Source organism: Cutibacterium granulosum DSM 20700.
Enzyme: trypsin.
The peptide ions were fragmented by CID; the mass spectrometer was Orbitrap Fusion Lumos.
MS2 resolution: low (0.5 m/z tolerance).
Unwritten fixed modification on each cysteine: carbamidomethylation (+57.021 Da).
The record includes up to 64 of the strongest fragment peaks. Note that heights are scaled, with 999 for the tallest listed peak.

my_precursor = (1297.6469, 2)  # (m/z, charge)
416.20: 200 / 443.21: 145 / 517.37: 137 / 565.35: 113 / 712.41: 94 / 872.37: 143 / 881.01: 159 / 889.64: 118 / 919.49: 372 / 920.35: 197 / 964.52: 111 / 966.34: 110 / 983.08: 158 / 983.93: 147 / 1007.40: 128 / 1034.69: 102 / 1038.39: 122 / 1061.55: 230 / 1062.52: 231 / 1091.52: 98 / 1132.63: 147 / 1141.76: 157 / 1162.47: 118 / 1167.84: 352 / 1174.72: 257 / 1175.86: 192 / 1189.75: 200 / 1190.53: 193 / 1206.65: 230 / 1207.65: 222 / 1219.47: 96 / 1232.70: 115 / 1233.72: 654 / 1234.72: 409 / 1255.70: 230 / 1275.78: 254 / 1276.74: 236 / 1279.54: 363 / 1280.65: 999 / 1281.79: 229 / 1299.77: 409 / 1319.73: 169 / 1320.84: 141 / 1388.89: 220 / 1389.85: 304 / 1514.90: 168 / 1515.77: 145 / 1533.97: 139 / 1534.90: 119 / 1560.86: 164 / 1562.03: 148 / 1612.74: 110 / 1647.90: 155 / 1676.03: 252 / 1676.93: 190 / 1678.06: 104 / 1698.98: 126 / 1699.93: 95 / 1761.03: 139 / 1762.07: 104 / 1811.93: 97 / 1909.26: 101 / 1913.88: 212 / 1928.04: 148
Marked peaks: y4 443.21, y9 1061.55, y10 1174.72, y11 1275.78, y12 1388.89, y14 1560.86, y16 1811.93, y20^2 1132.63, b10 1034.69, b11 1091.52, b12 1206.65, b13 1319.73, b15 1533.97, b16 1647.90, b17 1761.03, b17^2 881.01, a6 517.37, y10 iso1 1175.86, y11 iso1 1276.74, b13 iso1 1320.84, b15 iso1 1534.90, y14 iso1 1562.03, b17 iso1 1762.07
Putative peptide: ASTATLHTNHGDITLNLFEDQAPK
Certainty: 99%
Modified residues: none
Formula: C112H176N32O39
Mass error: +0.8 ppm
Bonds covered: 11 of 23
Neutral mass: 2593.279 Da
Order taken from the database: A1-A4, T5-T8, N9-H10, F18-D20, Q21-K24